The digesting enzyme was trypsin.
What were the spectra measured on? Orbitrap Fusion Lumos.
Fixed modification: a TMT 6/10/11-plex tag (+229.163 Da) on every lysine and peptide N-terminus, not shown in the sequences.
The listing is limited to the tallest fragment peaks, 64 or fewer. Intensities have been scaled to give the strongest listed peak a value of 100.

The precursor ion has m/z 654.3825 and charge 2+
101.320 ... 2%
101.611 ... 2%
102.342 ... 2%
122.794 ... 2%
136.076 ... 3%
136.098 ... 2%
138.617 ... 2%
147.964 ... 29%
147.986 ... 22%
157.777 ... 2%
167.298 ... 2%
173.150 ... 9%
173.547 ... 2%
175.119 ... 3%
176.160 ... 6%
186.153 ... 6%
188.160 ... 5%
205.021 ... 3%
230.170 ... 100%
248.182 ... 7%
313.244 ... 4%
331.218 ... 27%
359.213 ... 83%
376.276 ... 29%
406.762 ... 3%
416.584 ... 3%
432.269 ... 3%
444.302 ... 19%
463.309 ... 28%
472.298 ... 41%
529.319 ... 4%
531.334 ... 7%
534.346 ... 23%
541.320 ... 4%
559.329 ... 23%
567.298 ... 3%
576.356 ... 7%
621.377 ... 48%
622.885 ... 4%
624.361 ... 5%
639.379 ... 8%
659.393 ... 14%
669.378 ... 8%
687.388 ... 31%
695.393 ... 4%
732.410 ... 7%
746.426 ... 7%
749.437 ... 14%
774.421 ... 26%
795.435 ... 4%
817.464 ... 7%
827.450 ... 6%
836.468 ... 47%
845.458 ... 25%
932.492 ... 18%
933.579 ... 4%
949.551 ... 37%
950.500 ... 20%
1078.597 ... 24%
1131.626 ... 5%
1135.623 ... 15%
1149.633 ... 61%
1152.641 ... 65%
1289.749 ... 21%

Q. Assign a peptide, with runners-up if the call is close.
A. ELSQSASK [0.99]

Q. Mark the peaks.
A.
ion	m/z
y_1	376.276
y_2	463.309
y_3	534.346
y_4	621.377
y_5	749.437
y_6	836.468
y_7	949.551
b_1	359.213
b_2	472.298
b_3	559.329
b_4	687.388
b_5	774.421
b_6	845.458
b_7	932.492
y_5-NH3	732.410
b_3-H2O	541.320
b_4-H2O	669.378
b_6-H2O	827.450
a_1	331.218
a_2	444.302
a_3	531.334
a_4	659.393
a_5	746.426
a_6	817.464
whole tag	230.170

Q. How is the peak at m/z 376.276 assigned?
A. At m/z 376.276: y_1, corresponding to the last residue (K), charge 1+.

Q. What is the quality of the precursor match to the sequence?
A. The calculated m/z equals 654.3822; accordingly, the error equals +0.5 ppm.